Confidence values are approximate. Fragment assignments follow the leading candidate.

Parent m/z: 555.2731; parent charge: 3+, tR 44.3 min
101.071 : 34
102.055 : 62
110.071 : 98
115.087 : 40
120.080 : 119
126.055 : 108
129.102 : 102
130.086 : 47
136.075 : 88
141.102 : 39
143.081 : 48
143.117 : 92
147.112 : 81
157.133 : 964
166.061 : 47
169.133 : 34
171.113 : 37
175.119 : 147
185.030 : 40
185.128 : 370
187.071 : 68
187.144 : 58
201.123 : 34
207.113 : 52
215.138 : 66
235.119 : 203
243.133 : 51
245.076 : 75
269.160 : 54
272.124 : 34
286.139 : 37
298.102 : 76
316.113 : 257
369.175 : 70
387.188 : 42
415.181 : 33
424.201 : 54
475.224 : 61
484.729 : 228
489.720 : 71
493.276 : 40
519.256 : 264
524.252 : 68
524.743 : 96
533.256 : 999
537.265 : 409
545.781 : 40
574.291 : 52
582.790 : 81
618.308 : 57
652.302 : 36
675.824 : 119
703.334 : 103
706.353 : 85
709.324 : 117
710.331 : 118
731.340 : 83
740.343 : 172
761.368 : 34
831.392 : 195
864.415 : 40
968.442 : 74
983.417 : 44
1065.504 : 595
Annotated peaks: y9++ = 533.256, a2 = 157.133, y9 = 1065.504, b2 = 185.128, internal-EDA = 316.113, y8++ = 484.729, internal-PH = 235.119, y7 = 831.392, y13++ = 740.343, y1 = 175.119, y12++ = 675.824, y6 = 703.334, imm(H) = 110.071, y9-NH3++ = 524.743, internal-AV-CO = 143.117, y13-H2O++ = 731.340, y10++ = 582.790, internal-EDA-H2O = 298.102, internal-ED = 245.076, y8 = 968.442, internal-DA = 187.071, y9-H2O++ = 524.252, internal-LE-CO = 215.138, imm(E) = 102.055, y4 = 475.224, y11++ = 618.308, y5 = 574.291, internal-LE = 243.133, internal-AV = 171.113, internal-DAV = 286.139, imm(Q) = 101.071, internal-EDAV = 415.181
What it could be:
  ALEDAVPHQEVQGDR [confident]
Modifications: none; Formula: C69H110N22O26; Theoretical neutral mass: 1662.7962 Da; Precursor error: +0.8 ppm; Bond coverage: 11 of 14; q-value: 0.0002; Protein: NADP-dependent oxidoreductase domain-containing protein (AXG93_2891s1570, A0A176WPC2); Protein's organism: Marchantia polymorpha; Measured neutral mass: 1662.797 Da; Order taken from the database: A1-L2, Q12-D14

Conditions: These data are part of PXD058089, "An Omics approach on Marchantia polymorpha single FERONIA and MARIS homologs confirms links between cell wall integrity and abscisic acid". The sample originates from Marchantia polymorpha. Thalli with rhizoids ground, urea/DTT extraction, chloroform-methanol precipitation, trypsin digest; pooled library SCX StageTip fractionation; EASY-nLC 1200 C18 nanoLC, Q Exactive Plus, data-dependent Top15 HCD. Sample conditions: run type: fraction series; material: thallus with rhizoids; pooled conditions: Tak-1, Tak-2, Mpfer-1, Mpmri-1; extract: strong cation exchange fractionation; fraction: SCX fraction 6. enzyme=trypsin. Which instrument and fragmentation? Q Exactive Plus and HCD.